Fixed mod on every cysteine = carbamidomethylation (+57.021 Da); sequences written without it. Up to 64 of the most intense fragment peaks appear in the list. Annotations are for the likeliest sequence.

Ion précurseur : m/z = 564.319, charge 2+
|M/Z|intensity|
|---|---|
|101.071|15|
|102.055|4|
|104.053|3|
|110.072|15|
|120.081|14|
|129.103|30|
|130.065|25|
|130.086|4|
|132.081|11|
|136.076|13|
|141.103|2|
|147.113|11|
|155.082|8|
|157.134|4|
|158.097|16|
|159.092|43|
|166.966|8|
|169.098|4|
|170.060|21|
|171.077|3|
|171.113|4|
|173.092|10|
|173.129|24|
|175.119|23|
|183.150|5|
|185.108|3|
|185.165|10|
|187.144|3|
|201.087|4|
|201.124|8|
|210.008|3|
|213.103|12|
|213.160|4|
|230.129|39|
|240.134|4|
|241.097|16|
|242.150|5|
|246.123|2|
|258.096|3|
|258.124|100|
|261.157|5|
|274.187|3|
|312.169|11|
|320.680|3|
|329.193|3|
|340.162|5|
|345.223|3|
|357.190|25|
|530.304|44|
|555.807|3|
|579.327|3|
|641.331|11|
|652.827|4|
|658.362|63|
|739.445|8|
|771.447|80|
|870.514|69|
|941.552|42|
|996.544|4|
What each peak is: 175.119 = y1, 274.187 = y2, 345.223 = y3, 530.304 = y5, 658.362 = y6, 771.447 = y7, 870.514 = y8, 941.552 = y9, 258.124 = b2, 357.190 = b3, 641.331 = y6-NH3, 230.129 = a2, 329.193 = a3, 555.807 = precursor-NH3++, 171.113 = internal AV, 185.165 = internal VI-CO, 213.160 = internal VI, 242.150 = internal IQ, 101.071 = Imm-Q, 159.092 = Imm-W
Possible sequences:
#1 WAVIQGQAVR	0.99
Molecular formula: C51H82N16O13
Explained intensity: 64%
Bond coverage: 8 of 9
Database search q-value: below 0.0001
Protein match: Mitotic interactor and substrate of PLK1 (MISP, Q8IVT2)
Protein positions: 144-153
Precursor neutral mass: 1126.623 Da

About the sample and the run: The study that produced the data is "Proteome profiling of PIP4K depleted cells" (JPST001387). Sampled organism(s): Homo sapiens. Conditions of this sample: strain: U2OS; material: cells. Protease: trypsin. Source instrument: Q Exactive.